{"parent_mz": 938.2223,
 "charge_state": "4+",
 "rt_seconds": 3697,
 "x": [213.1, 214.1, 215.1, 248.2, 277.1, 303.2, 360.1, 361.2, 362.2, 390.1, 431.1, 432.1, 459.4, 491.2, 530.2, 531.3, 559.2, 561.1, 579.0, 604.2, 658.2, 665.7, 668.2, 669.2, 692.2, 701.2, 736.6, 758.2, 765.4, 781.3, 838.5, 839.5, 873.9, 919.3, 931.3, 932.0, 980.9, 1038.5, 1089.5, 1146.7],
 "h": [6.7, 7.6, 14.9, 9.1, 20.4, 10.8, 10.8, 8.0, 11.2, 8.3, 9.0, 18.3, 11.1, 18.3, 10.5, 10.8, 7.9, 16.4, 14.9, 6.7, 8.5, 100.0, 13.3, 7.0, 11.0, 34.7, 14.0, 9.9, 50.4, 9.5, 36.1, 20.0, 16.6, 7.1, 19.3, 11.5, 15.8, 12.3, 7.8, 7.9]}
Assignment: DVFELTAEDIKPFDAVVNAFGAAPGQEHLHVEAGR
Match confidence: 99%
Lower-ranked matches: none found
Mods: none
Calculated monoisotopic mass: 3748.8485 Da
Intensity explained: 64%
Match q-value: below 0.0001
From protein: Uncharacterized protein YwnB (ywnB, P71037)
Protein positions: 48-82
Protein's organism: Bacillus subtilis
Order not shown by the fragments: D1-F3, T6-V16, P24-H28, A33-R35
Ions assigned: y3 +AGR (303.2) | y4 +E (432.1) | y5 +V (531.3) | y6 +H (668.2) | y7 +L (781.3) | y12++ (665.7) | y13++ +A (701.2) | y14++ +A (736.6) | y15++ +G (765.4) | y16++ +F (838.5) | y17++ +A (873.9) | y18++ +N (931.3) | y19++ +V (980.9) | b3 +DVF (362.2) | b4 +E (491.2) | b5 +L (604.2) | y2-H2O (214.1) | b2 or y2-NH3 (215.1) | y6 isotope (669.2)

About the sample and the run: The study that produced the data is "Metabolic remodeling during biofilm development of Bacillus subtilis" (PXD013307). The sample derives from Bacillus subtilis subsp. subtilis NCIB 3610 = ATCC 6051 = DSM 10. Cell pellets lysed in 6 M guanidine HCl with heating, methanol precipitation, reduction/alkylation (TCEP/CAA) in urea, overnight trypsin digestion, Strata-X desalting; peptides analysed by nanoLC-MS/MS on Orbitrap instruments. The sample: strain: NCIB 3610; material: pellicle biofilm cells; time: 28 h. The proteins had been digested by trypsin. MS/MS fragmentation: HCD. The fragment scans are low resolution (about ±0.5 m/z).